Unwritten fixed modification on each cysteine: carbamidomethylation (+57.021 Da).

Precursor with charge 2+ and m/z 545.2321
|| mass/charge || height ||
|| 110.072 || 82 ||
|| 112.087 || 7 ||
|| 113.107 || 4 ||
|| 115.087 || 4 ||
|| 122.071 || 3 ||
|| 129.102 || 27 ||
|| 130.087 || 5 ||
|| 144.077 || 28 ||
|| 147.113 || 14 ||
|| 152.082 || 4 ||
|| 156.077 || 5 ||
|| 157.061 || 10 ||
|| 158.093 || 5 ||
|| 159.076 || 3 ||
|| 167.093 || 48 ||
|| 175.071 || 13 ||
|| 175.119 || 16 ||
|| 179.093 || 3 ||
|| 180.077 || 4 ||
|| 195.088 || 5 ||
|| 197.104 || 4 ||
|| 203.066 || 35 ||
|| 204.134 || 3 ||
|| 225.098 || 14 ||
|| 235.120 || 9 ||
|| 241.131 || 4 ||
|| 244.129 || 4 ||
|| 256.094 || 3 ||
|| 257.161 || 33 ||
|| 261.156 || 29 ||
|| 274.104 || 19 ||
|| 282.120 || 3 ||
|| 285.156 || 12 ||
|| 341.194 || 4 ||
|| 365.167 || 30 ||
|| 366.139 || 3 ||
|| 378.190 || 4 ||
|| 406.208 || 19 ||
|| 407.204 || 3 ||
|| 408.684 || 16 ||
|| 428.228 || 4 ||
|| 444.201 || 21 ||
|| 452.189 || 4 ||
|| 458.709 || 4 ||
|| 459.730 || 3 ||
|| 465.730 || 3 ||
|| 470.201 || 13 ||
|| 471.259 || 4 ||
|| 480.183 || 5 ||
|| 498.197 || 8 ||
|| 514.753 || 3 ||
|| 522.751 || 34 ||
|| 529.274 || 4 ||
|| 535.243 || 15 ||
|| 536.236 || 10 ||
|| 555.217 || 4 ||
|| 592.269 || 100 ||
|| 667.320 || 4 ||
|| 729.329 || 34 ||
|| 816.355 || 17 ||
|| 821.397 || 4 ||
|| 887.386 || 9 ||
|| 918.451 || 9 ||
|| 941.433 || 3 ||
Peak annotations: y6 (592.269), H immonium (110.072), int. HG-CO (167.093), b2 (203.066), y7 (729.329), y7++ (365.167), y9++ (444.201), b3 (274.104), y4 (406.208), y8 (816.355), y1 (175.119), y8++ (408.684), y5 (535.243), int. SH (225.098), a5 (470.201), a2 (175.071), prec-H2O++ (536.236), y9 (887.386), b5 (498.197), R-NH3 immonium (112.087), int. HG (195.088), b5-H2O (480.183), y1-NH3 (158.093), int. SH-CO (197.104), b6 (555.217), int. SHG (282.120), int. AS (159.076), b3-H2O (256.094)
Sequence: SDASHGQ(+0.98)SGSR (prob. 0.99)
Modifications: deamidation on Q7
Chemical formula: C40H64N16O20
Theoretical neutral mass: 1088.4483 Da
Precursor error: +1.3 ppm
Backbone bonds with an ion: 7 of 10
From protein: Filaggrin (FLG, P20930)
Taxon: Homo sapiens
Precursor neutral mass: 1088.450 Da

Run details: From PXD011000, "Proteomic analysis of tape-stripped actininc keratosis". Sample from Homo sapiens. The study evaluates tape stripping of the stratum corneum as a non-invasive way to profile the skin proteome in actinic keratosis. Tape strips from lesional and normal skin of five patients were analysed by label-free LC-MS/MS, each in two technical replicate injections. Sample details: material: skin stratum corneum (tape strip); clinical group: normal skin. Cleaved with trypsin. Instrument: Q Exactive, HCD.